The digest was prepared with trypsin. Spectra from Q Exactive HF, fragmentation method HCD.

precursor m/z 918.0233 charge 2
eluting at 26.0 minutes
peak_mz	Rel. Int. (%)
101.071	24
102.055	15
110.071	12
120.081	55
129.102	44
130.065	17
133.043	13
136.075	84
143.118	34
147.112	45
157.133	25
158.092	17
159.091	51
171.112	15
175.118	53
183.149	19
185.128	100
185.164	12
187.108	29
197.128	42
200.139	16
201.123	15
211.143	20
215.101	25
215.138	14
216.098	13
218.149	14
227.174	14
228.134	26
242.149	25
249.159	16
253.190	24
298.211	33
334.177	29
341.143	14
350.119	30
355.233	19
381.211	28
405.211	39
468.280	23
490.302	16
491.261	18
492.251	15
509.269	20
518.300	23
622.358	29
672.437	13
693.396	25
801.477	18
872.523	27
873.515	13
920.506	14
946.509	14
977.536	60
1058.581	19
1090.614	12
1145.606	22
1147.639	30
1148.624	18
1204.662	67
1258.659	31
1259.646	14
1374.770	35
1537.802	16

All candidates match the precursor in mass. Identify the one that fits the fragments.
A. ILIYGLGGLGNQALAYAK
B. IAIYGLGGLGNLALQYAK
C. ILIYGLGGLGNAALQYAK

B, sequence IAIYGLGGLGNLALQYAK. The b and y ions that match come to 4 for A, 14 for B and 7 for C.

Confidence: confident, 99%
Marked peaks: 185.128 b2; 136.075 Imm-Y; 1204.662 y12; 977.536 y9; 147.112 y1; 129.102 y1-H2O; 405.211 int(LQY); 1374.770 y14; 298.211 b3; 1147.639 y11; 622.358 y5; 334.177 int(IYG); 381.211 y3; 228.134 int(GLG); 157.133 a2; 693.396 y6; 101.071 Imm-Q; 518.300 b5; 509.269 y4; 491.261 y4-H2O; 490.302 a5; 200.139 y2-H2O; 201.123 y2-NH3; 218.149 y2; 1090.614 y10